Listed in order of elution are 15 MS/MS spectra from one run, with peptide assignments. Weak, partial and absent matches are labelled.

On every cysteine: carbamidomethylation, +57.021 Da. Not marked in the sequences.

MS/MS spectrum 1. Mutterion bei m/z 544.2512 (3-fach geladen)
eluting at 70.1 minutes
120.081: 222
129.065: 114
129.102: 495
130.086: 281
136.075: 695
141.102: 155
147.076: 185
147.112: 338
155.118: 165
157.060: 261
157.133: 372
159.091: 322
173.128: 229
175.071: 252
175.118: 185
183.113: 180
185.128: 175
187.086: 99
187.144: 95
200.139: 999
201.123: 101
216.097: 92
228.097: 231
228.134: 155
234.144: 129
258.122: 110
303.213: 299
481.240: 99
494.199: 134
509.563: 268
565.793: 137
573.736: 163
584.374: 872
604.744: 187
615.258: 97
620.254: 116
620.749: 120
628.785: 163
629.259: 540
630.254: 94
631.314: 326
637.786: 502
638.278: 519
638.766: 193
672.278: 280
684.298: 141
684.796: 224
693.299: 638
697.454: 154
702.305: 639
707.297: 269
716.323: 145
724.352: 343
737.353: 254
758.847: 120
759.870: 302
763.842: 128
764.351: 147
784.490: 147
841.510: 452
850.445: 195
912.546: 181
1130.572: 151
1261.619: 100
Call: NIEGGEQSQLNYLK plus a calcium ion in place of two protons (+37.947 Da), site not determined (toss-up)
Fragment matches: 129.102 y1-H2O | 130.086 y1-NH3 | 136.075 imm. Y | 147.112 y1 | 200.139 a2 | 228.134 b2 | 628.785 y11-H2O^2 | 637.786 y11^2 | 693.299 y12-H2O^2 | 702.305 y12^2 | 758.847 y13^2

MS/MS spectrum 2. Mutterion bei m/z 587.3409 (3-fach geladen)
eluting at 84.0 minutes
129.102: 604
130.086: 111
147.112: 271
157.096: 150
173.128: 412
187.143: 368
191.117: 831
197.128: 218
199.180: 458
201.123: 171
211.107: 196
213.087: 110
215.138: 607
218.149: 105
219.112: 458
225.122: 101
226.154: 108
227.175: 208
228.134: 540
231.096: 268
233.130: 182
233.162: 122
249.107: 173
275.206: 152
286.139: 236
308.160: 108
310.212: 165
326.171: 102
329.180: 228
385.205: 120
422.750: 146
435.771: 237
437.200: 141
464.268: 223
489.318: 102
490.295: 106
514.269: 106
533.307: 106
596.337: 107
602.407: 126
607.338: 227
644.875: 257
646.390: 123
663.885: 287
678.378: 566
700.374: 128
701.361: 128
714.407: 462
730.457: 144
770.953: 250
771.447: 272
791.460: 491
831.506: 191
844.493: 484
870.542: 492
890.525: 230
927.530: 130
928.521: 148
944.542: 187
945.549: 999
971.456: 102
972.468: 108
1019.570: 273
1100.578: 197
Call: AFITLLDDPKQLEKK as its M+1 isotope (near certain)
Fragment matches: 129.102 y1-H2O | 130.086 y1-NH3 | 147.112 y1 | 191.117 a2 | 219.112 b2 | 275.206 y2 | 435.771 y7^2 | 596.337 int. PKQLE | 607.338 y10^2 | 663.885 y11^2 | 678.378 b12^2 | 714.407 y12^2 | 770.953 y13^2 | 844.493 y14^2 | 870.542 y7 | 1100.578 y9

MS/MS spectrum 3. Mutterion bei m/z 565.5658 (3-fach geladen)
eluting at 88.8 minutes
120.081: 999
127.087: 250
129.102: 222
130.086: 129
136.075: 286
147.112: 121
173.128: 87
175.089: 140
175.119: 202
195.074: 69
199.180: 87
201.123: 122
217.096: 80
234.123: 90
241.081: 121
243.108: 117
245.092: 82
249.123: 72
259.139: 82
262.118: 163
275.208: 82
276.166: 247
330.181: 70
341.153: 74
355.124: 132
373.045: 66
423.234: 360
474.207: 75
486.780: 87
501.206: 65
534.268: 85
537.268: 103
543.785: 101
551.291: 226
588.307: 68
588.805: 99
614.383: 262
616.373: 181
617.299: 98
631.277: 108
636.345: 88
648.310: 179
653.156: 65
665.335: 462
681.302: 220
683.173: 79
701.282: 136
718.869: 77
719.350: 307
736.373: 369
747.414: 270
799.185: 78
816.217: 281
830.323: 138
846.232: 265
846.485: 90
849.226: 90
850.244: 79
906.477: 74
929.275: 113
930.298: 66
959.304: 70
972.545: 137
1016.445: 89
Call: AMNSPEYIANQFTR plus an iron(III) ion in place of three protons (+52.911 Da), site not determined (very likely)
Fragment matches: 120.081 imm. F | 136.075 imm. Y | 175.089 a2 | 175.119 y1 | 243.108 int. NQ | 249.123 int. FT | 259.139 y2-NH3 | 276.166 y2 | 423.234 y3 | 501.206 b5 | 534.268 y4-NH3 | 551.291 y4 | 648.310 y5-NH3 | 665.335 y5 | 683.173 b6 | 719.350 y6-NH3 | 736.373 y6 | 846.232 b7 | 959.304 b8

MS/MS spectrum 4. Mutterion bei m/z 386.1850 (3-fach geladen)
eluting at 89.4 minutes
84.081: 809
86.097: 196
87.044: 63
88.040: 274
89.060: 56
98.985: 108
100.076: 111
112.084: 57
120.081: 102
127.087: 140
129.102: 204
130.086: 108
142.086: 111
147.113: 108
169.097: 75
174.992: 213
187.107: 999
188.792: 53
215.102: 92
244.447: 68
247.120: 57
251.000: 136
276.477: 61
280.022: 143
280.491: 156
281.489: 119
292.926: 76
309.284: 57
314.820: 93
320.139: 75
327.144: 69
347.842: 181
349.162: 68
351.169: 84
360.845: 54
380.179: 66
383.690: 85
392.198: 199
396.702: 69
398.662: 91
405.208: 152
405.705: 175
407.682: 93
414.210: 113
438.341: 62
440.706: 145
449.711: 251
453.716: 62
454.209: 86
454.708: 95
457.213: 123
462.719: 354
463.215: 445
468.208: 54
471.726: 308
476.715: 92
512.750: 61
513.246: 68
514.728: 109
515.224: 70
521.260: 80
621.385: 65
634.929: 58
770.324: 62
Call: unidentified

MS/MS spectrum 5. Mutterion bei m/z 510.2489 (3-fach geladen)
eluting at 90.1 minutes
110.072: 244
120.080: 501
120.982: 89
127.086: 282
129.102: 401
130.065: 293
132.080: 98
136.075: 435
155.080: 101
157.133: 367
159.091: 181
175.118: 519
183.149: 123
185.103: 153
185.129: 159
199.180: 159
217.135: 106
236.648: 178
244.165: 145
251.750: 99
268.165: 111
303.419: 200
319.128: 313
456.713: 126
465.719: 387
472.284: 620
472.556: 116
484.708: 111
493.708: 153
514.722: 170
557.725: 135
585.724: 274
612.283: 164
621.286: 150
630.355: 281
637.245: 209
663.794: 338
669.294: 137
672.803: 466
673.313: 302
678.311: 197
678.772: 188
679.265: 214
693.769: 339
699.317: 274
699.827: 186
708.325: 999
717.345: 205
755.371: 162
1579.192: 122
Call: IAGEIDVYSAPSLR plus a calcium ion in place of two protons (+37.947 Da), site not determined (toss-up)
Fragment matches: 136.075 imm. Y | 157.133 a2 | 175.118 y1 | 185.129 b2 | 236.648 y4^2 | 472.284 y4 | 472.556 y13^3 | 630.355 y6 | 637.245 b6 | 663.794 y12-H2O^2 | 672.803 y12^2 | 699.317 y13-H2O^2 | 699.827 y13-NH3^2 | 708.325 y13^2

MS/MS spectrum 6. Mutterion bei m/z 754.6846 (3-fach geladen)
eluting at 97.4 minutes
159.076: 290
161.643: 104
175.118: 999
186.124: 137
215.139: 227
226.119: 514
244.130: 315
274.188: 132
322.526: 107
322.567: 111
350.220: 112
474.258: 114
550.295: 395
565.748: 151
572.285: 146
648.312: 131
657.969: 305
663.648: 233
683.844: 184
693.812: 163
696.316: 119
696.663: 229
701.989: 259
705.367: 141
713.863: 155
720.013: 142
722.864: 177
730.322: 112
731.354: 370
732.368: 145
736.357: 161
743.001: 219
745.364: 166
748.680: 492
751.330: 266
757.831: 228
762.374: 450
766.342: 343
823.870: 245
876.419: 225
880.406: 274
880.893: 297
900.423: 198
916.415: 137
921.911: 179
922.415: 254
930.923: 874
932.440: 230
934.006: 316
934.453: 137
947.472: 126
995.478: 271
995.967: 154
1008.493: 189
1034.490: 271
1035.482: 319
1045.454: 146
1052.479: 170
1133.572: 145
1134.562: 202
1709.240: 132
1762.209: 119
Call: unidentified

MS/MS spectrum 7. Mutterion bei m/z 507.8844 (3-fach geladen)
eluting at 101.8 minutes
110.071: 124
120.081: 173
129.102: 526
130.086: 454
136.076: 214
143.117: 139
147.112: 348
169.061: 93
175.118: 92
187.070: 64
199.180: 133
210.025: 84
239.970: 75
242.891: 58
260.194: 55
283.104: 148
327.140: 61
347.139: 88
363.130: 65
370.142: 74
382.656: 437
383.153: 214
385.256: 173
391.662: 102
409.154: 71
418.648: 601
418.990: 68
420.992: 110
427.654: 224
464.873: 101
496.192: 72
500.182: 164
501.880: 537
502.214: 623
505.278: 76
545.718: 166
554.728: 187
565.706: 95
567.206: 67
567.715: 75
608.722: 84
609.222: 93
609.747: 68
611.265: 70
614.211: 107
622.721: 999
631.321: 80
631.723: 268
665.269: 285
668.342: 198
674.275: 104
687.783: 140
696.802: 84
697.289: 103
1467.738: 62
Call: EGNIGVMDYMNIK, carrying a calcium ion in place of two protons (+37.947 Da) at an undetermined site (very likely)
Fragment matches: 129.102 y1-H2O | 130.086 y1-NH3 | 136.076 imm. Y | 147.112 y1 | 169.061 b2-H2O | 187.070 b2 | 260.194 y2 | 283.104 b3-H2O | 409.154 int. YMN | 501.880 precursor-H2O^3 | 502.214 precursor-NH3^3 | 505.278 y4 | 545.718 y9-H2O^2 | 554.728 y9^2 | 611.265 y10^2 | 668.342 y5 | 687.783 y12-H2O^2 | 696.802 y12^2

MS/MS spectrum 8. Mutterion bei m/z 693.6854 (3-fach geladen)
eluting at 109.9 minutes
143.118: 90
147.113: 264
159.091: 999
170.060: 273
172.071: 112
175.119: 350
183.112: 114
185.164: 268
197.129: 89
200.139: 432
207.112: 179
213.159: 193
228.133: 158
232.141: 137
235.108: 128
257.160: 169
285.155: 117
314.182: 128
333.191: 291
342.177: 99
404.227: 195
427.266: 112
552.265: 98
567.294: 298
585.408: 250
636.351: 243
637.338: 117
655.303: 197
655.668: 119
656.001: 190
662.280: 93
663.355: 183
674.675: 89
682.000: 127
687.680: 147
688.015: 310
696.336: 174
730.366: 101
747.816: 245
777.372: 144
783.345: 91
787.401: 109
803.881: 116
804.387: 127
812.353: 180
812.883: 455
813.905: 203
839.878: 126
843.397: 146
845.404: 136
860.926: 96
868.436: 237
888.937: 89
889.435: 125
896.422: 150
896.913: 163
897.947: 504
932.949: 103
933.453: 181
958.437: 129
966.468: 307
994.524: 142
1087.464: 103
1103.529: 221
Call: GGGLGIAAICSGAAQGDAILIR and a potassium ion in place of a proton (+37.956 Da), position not fixed by the fragments (toss-up)
Fragment matches: 172.071 b3 | 175.119 y1 | 228.133 int. GGL | 257.160 a4 | 285.155 b4 | 314.182 a5 | 342.177 b5 | 585.408 y5 | 655.668 y20^3 | 656.001 y20^3 isotope | 674.675 y21^3 | 687.680 precursor-H2O^3 | 688.015 precursor-NH3^3 | 777.372 y15^2 | 803.881 y16-H2O^2 | 804.387 y16-NH3^2 | 860.926 y17-NH3^2 | 888.937 y18-H2O^2 | 889.435 y18-NH3^2 | 897.947 y18^2

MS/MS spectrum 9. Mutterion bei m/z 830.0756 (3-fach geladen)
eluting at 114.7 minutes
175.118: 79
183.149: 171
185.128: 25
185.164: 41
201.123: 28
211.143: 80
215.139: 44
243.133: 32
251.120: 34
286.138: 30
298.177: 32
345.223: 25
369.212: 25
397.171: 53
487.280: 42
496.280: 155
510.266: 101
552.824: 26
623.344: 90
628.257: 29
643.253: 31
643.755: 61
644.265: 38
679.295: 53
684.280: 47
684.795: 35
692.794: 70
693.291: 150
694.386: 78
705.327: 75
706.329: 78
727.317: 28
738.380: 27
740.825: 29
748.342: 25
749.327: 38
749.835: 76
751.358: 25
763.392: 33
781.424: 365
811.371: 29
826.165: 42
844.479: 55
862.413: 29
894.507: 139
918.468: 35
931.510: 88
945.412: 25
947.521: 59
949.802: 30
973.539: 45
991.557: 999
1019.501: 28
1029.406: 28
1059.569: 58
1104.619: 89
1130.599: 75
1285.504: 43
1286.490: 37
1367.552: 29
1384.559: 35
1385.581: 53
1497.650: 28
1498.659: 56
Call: KPAYLSWEEAGVLPLSALTAYR and an iron(III) ion in place of three protons (+52.911 Da), position not fixed by the fragments (toss-up)
Fragment matches: 175.118 y1 | 183.149 int. LP-CO | 185.128 int. AL | 201.123 int. LS | 211.143 int. LP | 215.139 int. LT | 298.177 int. PLS | 369.212 int. PLSA | 487.280 y9-H2O^2 | 496.280 y9^2 | 510.266 y4 | 552.824 y10^2 | 623.344 y5 | 643.253 b11^2 | 684.280 b12-NH3^2 | 692.794 b12^2 | 694.386 y6 | 740.825 b13-NH3^2 | 749.327 b13^2 | 781.424 y7 | 894.507 y8 | 973.539 y9-H2O | 991.557 y9 | 1285.504 b11 | 1367.552 b12-NH3 | 1384.559 b12 | 1497.650 b13

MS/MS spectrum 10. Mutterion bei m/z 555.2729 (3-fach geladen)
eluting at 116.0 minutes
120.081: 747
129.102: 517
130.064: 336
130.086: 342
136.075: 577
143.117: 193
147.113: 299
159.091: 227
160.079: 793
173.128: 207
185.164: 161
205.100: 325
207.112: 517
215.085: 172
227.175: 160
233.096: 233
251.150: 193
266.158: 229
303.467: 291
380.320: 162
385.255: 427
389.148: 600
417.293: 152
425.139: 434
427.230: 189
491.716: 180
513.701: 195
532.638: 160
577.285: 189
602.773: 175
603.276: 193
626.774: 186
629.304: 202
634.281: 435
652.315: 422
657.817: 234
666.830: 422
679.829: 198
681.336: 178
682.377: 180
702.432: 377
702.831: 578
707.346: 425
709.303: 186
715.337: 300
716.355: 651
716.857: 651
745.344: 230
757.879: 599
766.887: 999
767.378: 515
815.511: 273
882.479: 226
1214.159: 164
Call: MTVADIIAEGLDIHK plus a calcium ion in place of two protons (+37.947 Da), site not determined (toss-up)
Fragment matches: 129.102 y1-H2O | 130.086 y1-NH3 | 147.113 y1 | 205.100 a2 | 215.085 b2-H2O | 233.096 b2 | 657.817 y12-H2O^2 | 666.830 y12^2 | 682.377 y6 | 707.346 y13-H2O^2 | 716.355 y13^2 | 716.857 y13^2 isotope | 757.879 y14-H2O^2 | 766.887 y14^2 | 882.479 y8

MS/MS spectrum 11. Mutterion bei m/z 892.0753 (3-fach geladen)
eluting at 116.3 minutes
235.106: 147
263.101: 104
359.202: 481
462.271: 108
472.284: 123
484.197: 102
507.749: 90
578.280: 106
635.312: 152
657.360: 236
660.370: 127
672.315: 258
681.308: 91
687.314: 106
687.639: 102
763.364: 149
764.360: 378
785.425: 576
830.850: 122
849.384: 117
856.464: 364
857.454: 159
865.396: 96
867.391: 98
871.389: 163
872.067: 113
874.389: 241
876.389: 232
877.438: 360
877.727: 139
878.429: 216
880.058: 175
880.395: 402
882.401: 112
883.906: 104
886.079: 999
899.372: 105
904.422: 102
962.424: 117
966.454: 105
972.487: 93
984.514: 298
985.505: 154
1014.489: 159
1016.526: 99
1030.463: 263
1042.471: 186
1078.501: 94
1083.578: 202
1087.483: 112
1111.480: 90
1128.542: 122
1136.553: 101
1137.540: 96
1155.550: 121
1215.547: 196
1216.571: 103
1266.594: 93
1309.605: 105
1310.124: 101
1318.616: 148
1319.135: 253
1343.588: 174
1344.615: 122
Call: ESGDLIHDAQELISNHLETVMER + a calcium ion in place of two protons (+37.947 Da) (site open) (toss-up)
Fragment matches: 484.197 b5-H2O | 507.749 y8^2 | 635.312 y5 | 764.360 y6 | 830.850 b15^2 | 849.384 b8-H2O | 867.391 b8 | 877.438 y7 | 886.079 precursor-H2O^3 | 899.372 b16^2 | 904.422 y15^2 | 1014.489 y8 | 1030.463 y17^2 | 1078.501 y18-NH3^2 | 1111.480 b20-H2O^2 | 1128.542 y9 | 1215.547 y10

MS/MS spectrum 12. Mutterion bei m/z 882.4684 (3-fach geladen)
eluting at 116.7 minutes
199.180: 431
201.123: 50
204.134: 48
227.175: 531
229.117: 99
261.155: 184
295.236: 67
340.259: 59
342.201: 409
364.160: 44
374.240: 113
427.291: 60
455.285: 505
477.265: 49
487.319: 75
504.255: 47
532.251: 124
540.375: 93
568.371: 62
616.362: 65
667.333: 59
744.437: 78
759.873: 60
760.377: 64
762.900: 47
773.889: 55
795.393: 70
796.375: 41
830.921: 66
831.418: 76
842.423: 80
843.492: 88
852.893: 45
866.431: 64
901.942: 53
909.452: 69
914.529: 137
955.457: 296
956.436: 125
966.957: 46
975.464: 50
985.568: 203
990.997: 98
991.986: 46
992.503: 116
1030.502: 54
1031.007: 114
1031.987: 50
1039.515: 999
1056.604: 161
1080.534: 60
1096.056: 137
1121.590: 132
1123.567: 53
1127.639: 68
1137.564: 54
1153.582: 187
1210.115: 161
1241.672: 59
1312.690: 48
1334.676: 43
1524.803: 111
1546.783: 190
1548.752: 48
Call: LLIDLPAPEHPDANAAAAVQELLGGK plus a sodium ion in place of a proton (+21.982 Da), site not determined (very likely)
Fragment matches: 199.180 a2 | 201.123 int. ID-CO | 204.134 y2 | 227.175 b2 | 229.117 int. ID | 261.155 y3 | 340.259 b3 | 342.201 int. LID | 374.240 y4 | 427.291 a4 | 455.285 b4 | 487.319 y5 | 540.375 a5 | 568.371 b5 | 616.362 y6 | 667.333 b12^2 | 744.437 y7 | 759.873 b14^2 | 760.377 b14^2 isotope | 762.900 y16^2 | 795.393 b15^2 | 830.921 b16^2 | 831.418 y17^2 | 843.492 y8 | 866.431 b17^2 | 901.942 b18^2 | 914.529 y9 | 955.457 y19^2 | 985.568 y10 | 990.997 y20^2 | 1030.502 y21-H2O^2 | 1031.007 y21-NH3^2 | 1039.515 y21^2 | 1056.604 y11 | 1096.056 y22^2 | 1121.590 b10 | 1127.639 y12 | 1153.582 y23^2 | 1210.115 y24^2 | 1241.672 y13 | 1524.803 y16

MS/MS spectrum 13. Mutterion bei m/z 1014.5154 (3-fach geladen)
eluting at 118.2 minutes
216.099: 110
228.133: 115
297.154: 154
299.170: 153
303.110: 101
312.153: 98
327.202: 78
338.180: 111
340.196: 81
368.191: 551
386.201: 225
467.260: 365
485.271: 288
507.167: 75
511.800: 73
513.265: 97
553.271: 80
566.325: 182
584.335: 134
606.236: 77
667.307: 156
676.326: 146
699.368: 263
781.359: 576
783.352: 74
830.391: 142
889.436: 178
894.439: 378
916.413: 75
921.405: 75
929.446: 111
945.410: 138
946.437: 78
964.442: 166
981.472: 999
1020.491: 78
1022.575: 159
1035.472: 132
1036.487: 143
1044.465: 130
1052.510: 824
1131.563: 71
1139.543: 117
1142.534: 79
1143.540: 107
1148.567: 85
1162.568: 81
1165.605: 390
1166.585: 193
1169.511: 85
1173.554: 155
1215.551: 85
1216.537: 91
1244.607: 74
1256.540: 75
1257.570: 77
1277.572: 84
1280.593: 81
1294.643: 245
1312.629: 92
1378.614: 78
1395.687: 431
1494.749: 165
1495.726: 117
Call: SVAGAVVDPLLSCM[Oxidation]QVTELASLNNNTYR as its M+3 isotope (very likely)
Fragment matches: 216.099 int. NT | 228.133 int. QV | 297.154 b4-H2O | 299.170 int. VAGA | 312.153 int. VDP | 327.202 int. GAVV | 338.180 y2 | 368.191 b5-H2O | 386.201 b5 | 467.260 b6-H2O | 485.271 b6 | 553.271 y4 | 566.325 b7-H2O | 584.335 b7 | 667.307 y5 | 699.368 b8 | 781.359 y6 | 894.439 y7 | 964.442 y8-NH3 | 981.472 y8 | 1022.575 b11 | 1035.472 y9-NH3 | 1052.510 y9 | 1148.567 y10-NH3 | 1165.605 y10 | 1294.643 y11 | 1395.687 y12 | 1494.749 y13

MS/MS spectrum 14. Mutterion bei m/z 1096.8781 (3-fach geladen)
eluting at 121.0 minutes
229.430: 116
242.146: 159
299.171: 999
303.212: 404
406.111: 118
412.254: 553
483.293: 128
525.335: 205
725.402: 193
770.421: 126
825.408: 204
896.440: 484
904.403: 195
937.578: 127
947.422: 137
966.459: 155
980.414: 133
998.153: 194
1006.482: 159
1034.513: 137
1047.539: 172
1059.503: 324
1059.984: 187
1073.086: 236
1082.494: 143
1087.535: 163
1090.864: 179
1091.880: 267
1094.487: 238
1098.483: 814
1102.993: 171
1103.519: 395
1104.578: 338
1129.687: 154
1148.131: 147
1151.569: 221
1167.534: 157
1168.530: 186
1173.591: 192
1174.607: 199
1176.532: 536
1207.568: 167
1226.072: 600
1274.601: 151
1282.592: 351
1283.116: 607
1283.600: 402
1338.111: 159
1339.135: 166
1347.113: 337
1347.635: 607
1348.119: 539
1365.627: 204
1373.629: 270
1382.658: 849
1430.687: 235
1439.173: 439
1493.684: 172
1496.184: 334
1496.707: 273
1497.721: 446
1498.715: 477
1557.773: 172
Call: GLQLLAELVFSPALEGDAFQSQYVNQEKR with a calcium ion in place of two protons (+37.947 Da) (unlocalised) (toss-up)
Fragment matches: 299.171 b3 | 303.212 y2 | 412.254 b4 | 525.335 b5 | 937.578 b9 | 1047.539 y8-NH3 | 1059.503 y18^2 | 1090.864 precursor-H2O^3 | 1094.487 y19-NH3^2 | 1102.993 y19^2 | 1151.569 y9 | 1167.534 y20-H2O^2 | 1176.532 y20^2 | 1226.072 y21^2 | 1282.592 y22^2 | 1338.111 y23-H2O^2 | 1347.113 y23^2 | 1373.629 y24-H2O^2 | 1382.658 y24^2 | 1430.687 y25-NH3^2 | 1439.173 y25^2 | 1497.721 y12 | 1498.715 y12 isotope | 1557.773 b28^2

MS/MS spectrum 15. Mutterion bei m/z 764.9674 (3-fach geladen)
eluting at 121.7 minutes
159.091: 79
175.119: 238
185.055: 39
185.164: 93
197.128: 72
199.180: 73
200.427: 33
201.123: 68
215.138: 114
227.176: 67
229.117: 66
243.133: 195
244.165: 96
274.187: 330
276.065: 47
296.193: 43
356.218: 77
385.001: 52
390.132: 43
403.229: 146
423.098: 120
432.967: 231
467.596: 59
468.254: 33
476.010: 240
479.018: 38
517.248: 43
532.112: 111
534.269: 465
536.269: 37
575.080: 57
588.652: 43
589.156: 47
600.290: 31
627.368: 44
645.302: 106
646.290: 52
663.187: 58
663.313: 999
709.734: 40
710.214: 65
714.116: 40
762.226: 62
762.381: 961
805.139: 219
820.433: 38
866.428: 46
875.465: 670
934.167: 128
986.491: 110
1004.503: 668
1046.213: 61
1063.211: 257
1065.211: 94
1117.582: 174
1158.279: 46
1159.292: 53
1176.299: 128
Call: CDM[Oxidation]VDDEELLELVEMEVR and an iron(III) ion in place of three protons (+52.911 Da), position not fixed by the fragments (very likely)
Fragment matches: 175.119 y1 | 199.180 int. LL-CO | 201.123 int. VE-CO | 215.138 int. EL-CO | 227.176 int. LL | 229.117 int. VE | 243.133 int. EL | 274.187 y2 | 356.218 int. ELL | 390.132 int. EME | 403.229 y3 | 476.010 b3 | 517.248 y4-NH3 | 534.269 y4 | 575.080 b4 | 645.302 y5-H2O | 646.290 y5-NH3 | 663.313 y5 | 762.381 y6 | 805.139 b6 | 875.465 y7 | 934.167 b7 | 986.491 y8-H2O | 1004.503 y8 | 1063.211 b8 | 1117.582 y9 | 1158.279 b9-H2O | 1159.292 b9-H2O isotope | 1176.299 b9

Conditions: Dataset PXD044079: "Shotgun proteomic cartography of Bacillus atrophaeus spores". The sample is from Bacillus atrophaeus ATCC 9372. Shotgun proteomics was used to catalogue the proteome of Bacillus atrophaeus spores, a biological indicator used to test decontamination procedures. Four spore protein samples were analysed. Sample conditions: strain: ATCC 9372; material: spores; extract: SDS-PAGE single band, trypsin digest. Proteins were subjected to digestion with trypsin. The experiment used Q Exactive HF as its mass spectrometer.